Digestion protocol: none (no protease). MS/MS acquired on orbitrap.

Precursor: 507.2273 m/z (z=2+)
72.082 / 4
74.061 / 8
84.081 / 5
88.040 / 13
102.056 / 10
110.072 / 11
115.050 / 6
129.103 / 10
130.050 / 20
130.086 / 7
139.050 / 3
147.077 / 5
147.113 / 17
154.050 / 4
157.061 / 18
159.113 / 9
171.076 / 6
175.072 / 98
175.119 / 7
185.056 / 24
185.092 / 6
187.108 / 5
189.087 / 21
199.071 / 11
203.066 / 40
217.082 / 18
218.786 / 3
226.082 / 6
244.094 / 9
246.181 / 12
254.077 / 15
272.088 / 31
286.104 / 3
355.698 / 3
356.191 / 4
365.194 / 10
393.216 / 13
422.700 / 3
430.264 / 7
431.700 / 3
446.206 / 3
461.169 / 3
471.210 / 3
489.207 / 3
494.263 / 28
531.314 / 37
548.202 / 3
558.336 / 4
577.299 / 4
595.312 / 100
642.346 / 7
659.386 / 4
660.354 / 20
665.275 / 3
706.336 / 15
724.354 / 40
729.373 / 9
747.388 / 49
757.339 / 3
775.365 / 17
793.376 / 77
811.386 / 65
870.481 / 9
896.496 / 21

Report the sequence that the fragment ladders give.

The neutral mass of the precursor (m/z 507.2273, 2+) is 1012.440 Da.

y ions read from the C-terminal end; the starting point is water plus a proton (19.018):
y1 147.113: +128.095 = K
y2 246.181: +99.068 = V
y3 393.216: +147.035 = M(+15.99)
y4 494.263: +101.047 = T
y5 595.312: +101.049 = T
y6 724.354: +129.042 = E
y7 811.386: +87.032 = S
Subtracting the last y ion from MH+: 202.06 = a gap that may be A + M, or C + V, or D + S (this step gives no order)

These steps get as far as [202.06 Da]SETTM(+15.99)VK, leaving the gaps open.

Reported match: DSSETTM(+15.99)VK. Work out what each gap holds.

202.06 = DS (calculated 202.059)
Its calculated mass is 1012.438 Da, and the precursor gives 1012.440.

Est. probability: 99%
Labelled peaks:
72.082 → imm(V)
74.061 → imm(T)
84.081 → imm(K-NH3)
88.040 → a(1)
102.056 → imm(E)
129.103 → y(1)-H2O
130.086 → y(1)-NH3
147.113 → y(1)
175.072 → a(2)
185.056 → b(2)-H2O
189.087 → internal SE-CO
199.071 → internal SE-H2O
203.066 → b(2)
217.082 → internal SE
246.181 → y(2)
272.088 → b(3)-H2O
393.216 → y(3)
430.264 → y(4)-CH4SO
494.263 → y(4)
531.314 → y(5)-CH4SO
577.299 → y(5)-H2O
595.312 → y(5)
660.354 → y(6)-CH4SO
724.354 → y(6)
747.388 → y(7)-CH4SO
793.376 → y(7)-H2O
811.386 → y(7)